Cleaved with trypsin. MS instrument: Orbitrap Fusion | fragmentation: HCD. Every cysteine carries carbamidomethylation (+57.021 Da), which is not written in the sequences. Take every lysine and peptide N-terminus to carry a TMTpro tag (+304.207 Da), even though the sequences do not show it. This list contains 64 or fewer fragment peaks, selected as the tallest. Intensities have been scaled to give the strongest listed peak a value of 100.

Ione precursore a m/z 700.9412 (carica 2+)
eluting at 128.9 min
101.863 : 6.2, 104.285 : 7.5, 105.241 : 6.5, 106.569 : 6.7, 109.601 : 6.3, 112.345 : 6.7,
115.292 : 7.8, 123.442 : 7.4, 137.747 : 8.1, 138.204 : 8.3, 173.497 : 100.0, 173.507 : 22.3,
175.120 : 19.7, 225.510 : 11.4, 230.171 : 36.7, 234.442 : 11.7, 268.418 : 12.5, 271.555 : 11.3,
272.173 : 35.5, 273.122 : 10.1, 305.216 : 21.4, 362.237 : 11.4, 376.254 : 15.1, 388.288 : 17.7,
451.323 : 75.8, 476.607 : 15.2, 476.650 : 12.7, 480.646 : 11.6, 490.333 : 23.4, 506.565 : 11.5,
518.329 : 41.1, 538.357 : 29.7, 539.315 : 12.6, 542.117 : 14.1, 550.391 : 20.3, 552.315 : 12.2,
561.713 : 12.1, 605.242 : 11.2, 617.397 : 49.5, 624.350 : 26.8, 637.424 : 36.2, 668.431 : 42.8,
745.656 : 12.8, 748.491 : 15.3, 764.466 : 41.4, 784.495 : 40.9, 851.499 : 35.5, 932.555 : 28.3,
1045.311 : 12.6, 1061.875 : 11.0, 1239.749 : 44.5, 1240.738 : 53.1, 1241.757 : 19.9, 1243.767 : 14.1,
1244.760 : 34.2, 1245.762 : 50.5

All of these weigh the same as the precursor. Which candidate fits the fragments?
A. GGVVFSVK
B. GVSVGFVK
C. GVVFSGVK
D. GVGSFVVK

Result: A, GGVVFSVK.

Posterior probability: 0.99
Explained peaks:
mz,ion
451.32,y1+
617.40,b4+
764.47,b5+
518.33,b3+
784.50,y4+
637.42,y3+
851.50,b6+
932.56,b7-H2O+
490.33,a3+
305.22,intact tag
550.39,y2+
362.24,b1+